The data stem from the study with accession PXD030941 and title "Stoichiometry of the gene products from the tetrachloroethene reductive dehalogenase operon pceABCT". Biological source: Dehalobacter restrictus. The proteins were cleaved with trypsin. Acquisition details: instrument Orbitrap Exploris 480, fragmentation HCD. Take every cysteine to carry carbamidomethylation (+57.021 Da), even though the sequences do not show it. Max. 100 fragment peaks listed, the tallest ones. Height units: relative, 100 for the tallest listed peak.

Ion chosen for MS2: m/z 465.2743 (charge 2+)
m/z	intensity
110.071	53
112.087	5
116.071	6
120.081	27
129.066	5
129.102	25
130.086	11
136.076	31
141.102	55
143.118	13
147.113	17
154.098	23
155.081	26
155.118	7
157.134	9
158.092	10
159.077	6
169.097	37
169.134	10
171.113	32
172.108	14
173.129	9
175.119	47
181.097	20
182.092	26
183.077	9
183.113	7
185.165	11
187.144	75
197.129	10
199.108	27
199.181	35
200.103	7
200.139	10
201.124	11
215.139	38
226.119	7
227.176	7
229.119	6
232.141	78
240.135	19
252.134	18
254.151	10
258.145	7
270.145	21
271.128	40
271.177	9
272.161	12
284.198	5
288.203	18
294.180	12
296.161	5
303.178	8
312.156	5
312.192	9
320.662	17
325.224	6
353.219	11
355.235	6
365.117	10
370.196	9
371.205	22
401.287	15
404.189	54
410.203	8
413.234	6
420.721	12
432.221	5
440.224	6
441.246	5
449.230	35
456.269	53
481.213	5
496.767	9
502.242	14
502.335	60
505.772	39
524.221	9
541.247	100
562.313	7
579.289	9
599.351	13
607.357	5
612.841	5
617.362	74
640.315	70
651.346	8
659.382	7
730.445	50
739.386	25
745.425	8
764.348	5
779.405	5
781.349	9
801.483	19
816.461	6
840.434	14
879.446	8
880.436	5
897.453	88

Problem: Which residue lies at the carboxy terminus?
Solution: R, that is, arginine.

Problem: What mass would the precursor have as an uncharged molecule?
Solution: Evaluating 2 × (m/z − 1.00728) gives 928.534 Da.

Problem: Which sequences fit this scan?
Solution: QALDTIIR
How sure: high, 99%
Other contenders: none close

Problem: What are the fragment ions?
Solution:
imm R-NH3: 112.087
y1-NH3: 158.092
a2: 172.108
y1: 175.119
b2-H2O: 182.092
b2-NH3: 183.077
b2: 200.103
y2-NH3: 271.177
y2: 288.203
b3-NH3: 296.161
y3: 401.287
b4-H2O: 410.203
precursor-H2O^2+: 456.269
y4: 502.335
y5-H2O: 599.351
y5: 617.362
y6: 730.445
y7: 801.483
Likely also present: APTIIGTVVHGDGR [z=3] - b2 169.097, y2 232.141, b3 270.145, y4 404.189, y5 541.247, y6 640.315, y7 739.386, y8 840.434, y9 897.453